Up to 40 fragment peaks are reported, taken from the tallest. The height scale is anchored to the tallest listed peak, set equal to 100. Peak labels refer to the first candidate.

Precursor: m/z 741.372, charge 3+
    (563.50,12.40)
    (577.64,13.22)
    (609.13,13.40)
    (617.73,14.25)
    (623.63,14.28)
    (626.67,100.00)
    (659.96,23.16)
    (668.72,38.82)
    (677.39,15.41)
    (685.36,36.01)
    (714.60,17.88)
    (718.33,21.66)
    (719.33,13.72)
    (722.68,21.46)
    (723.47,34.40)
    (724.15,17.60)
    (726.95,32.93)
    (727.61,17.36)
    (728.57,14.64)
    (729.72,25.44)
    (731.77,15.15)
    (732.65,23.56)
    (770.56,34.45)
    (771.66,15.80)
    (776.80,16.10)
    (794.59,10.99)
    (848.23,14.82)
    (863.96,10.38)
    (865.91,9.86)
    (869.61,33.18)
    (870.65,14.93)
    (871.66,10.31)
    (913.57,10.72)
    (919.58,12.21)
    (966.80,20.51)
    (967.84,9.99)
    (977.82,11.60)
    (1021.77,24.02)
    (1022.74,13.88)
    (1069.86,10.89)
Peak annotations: b11++ = 577.64, y4 = 623.63, b13-H2O++ = 668.72, b13++ = 677.39, b14++ = 726.95, y5 = 770.56, y5 13C = 771.66, y6 = 869.61, y6 13C = 870.65, y8 = 1069.86
Leading candidate: KANELNSNPNASLVFFWDR (prob. 90%)
Elemental formula: C100H148N28O30
Calculated monoisotopic mass: 2221.0916 Da
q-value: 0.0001
Neutral mass: 2221.094 Da
Residues the ladder does not order: K1-A11, S12-L13, F16-R19

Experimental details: Sample: Selaginella moellendorffii. Sample conditions: run type: fraction series; material: green tissue; extract: native protein extract, size exclusion chromatography; fraction: SEC fraction 20. Peptides were generated by digestion with trypsin. Which instrument? Orbitrap Fusion Lumos. Expect fragment mass errors of up to 0.5 m/z.